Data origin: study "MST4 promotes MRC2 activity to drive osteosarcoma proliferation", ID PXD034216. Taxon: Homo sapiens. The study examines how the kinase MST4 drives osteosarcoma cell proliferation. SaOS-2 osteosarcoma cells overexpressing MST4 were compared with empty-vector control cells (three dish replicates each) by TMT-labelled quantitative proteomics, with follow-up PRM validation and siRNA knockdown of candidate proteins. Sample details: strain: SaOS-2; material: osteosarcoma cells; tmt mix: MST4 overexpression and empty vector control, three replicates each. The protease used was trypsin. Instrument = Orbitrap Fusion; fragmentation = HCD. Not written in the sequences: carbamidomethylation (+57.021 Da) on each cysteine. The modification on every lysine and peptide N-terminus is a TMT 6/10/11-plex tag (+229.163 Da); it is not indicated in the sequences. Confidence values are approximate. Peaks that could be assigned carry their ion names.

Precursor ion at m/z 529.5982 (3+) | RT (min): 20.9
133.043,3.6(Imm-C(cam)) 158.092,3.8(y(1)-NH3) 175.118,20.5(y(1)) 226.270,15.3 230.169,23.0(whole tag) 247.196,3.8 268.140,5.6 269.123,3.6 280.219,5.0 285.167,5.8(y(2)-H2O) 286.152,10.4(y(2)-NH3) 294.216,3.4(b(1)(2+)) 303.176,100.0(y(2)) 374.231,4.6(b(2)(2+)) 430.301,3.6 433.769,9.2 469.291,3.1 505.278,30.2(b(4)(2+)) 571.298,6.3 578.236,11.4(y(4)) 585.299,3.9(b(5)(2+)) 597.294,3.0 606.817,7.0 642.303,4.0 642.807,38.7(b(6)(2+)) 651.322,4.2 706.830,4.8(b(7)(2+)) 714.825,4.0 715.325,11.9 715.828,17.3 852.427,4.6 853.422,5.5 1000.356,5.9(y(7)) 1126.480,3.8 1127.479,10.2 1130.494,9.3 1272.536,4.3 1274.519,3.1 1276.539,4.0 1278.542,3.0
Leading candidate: KCFDCDQR, probability 99%
PTMs: only the fixed ones; Theoretical neutral mass: 1585.7747 Da; Precursor mass error: -1.2 ppm; Matched intensity: 64%; Backbone bonds with an ion: 6 of 7; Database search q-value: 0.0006; Order taken from the database: F3-D4